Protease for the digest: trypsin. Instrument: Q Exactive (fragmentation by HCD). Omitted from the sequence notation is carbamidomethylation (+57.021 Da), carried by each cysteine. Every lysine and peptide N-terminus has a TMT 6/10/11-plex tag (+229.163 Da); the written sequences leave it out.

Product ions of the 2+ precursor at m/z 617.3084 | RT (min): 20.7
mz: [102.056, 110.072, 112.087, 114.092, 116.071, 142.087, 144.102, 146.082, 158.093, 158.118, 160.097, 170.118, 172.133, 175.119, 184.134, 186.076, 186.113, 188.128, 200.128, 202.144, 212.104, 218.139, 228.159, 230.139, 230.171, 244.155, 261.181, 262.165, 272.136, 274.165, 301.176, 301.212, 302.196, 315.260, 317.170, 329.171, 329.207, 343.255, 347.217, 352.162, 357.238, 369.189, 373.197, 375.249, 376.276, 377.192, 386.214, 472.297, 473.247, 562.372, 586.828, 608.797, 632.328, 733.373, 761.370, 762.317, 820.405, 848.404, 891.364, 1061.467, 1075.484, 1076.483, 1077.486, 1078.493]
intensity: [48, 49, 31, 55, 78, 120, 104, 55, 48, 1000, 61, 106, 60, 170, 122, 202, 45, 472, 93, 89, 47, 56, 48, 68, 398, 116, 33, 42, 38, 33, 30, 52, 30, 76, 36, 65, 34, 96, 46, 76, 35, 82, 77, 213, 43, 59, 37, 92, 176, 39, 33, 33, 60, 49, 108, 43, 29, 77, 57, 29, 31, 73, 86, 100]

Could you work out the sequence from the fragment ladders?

The 2+ precursor at m/z 617.3084 corresponds to a neutral mass of 1232.602 Da.

y series, reading in from the C-terminus, initial value water plus a proton (19.018):
y1 175.119: +156.101 = R
y3 386.214: +211.095 = a gap consistent with N + P
y4 473.247: +87.033 = S
y6 762.317: +289.070 = a gap consistent with C(+57.02) + E
y7 891.364: +129.047 = E
What is left from the last y ion to MH+: 342.25 = L/I with the terminal +229.16

The b ladder begins at 1.007 (a proton) and is read from the N-terminus:
b1 343.255: +342.248 = L/I with the terminal +229.16
b2 472.297: +129.042 = E
b3 632.328: +160.031 = C(+57.02)
b4 761.370: +129.042 = E
b5 848.404: +87.034 = S
From the last b ion to the whole peptide (MH+ - H2O): 367.19 = unidentified residues

What the steps support is LECES<gap 211.095>R; they leave the rest open. Read L as L or I.

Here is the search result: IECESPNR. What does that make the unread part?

PN accounts for the 211.095 gap (calc. 211.096).
Total: 1232.602 Da calculated, 1232.602 Da from the precursor.

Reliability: confident
Peak assignments:
* 102.06 = imm. E
* 112.09 = imm. R-NH3
* 158.09 = y(1)-NH3
* 175.12 = y(1)
* 230.17 = tag ion
* 272.14 = y(2)-NH3
* 315.26 = a(1)
* 343.26 = b(1)
* 369.19 = y(3)-NH3
* 386.21 = y(3)
* 472.30 = b(2)
* 473.25 = y(4)
* 608.80 = precursor-NH3++
* 632.33 = b(3)
* 733.37 = a(4)
* 761.37 = b(4)
* 762.32 = y(6)
* 820.41 = a(5)
* 848.40 = b(5)
* 891.36 = y(7)